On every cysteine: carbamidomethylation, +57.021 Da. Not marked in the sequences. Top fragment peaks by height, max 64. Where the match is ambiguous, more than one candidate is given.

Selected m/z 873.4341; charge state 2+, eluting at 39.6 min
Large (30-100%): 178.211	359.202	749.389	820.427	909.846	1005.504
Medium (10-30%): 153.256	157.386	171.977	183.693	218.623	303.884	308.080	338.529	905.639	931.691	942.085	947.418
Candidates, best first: {"AVGPETWNAAYVQPSR": 0.90}
Modifications: none
Molecular formula: C78H116N22O24
Observed mass: 1744.854 Da
Explained peaks:
m/z 359.202: y3
m/z 749.389: y6
m/z 820.427: y7
m/z 1005.504: y9

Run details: Digestion enzyme: trypsin. The mass spectrometer used was Orbitrap Fusion Lumos, with HCD as the fragmentation method.